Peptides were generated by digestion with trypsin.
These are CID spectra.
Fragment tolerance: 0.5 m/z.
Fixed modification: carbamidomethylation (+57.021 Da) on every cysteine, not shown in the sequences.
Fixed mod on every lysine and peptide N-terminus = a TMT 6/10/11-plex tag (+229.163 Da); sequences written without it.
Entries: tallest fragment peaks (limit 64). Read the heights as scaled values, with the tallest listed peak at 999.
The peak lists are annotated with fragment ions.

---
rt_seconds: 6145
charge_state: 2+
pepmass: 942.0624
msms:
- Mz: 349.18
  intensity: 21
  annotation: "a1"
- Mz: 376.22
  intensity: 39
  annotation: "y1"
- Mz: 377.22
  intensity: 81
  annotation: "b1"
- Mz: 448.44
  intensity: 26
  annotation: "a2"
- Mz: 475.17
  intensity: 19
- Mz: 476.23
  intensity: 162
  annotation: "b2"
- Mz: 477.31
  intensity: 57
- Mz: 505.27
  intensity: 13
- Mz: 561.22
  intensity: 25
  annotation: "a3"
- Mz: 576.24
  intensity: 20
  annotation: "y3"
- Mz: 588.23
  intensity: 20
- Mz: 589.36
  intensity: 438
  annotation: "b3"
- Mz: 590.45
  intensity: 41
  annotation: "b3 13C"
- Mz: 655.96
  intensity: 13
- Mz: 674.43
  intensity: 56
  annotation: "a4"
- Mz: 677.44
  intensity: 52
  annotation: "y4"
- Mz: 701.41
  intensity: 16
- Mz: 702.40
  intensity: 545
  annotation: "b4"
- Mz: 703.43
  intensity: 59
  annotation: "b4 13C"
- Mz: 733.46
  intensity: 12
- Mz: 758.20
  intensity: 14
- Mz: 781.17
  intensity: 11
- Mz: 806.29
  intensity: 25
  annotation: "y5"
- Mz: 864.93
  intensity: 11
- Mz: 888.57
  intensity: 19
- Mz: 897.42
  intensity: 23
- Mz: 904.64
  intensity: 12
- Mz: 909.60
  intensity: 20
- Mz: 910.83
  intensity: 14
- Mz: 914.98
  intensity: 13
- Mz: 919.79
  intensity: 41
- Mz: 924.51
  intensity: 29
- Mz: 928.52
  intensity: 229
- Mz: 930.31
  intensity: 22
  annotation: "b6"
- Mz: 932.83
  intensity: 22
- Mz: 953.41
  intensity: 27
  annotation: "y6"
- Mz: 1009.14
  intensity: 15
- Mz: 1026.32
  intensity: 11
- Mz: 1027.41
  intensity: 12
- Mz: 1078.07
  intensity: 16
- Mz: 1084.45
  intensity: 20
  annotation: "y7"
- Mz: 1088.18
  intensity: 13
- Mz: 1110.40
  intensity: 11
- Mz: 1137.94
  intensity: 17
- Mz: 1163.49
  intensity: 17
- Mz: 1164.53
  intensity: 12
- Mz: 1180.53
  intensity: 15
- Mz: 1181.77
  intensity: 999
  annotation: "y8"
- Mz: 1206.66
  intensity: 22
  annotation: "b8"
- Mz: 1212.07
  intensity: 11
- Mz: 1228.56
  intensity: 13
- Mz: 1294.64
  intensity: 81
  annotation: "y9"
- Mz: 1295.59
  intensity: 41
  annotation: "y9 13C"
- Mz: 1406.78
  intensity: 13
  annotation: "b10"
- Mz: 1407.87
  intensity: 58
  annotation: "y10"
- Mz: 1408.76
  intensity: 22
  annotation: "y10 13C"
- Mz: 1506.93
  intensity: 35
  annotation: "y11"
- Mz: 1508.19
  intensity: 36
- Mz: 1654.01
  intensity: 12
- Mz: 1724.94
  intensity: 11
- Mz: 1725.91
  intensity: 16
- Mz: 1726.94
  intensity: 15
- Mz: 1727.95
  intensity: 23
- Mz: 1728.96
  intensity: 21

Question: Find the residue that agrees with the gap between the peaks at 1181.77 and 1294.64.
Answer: The step is 112.87; leucine or isoleucine (L/I) has residue mass 113.08 and matches it.

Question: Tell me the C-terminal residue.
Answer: Lysine, symbol K.

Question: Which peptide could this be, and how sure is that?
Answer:
* FVLIPMFETVTK: 99%

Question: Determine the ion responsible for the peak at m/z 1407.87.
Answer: The peak at m/z 1407.87 is y10: the last 10 residues (LIPMFETVTK), charge 1+.

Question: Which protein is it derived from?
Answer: High affinity cGMP-specific 3',5'-cyclic phosphodiesterase 9A (PDE9A, O76083), residues 519 to 530.

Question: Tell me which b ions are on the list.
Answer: b1, b2, b3, b4, b6, b8 and b10.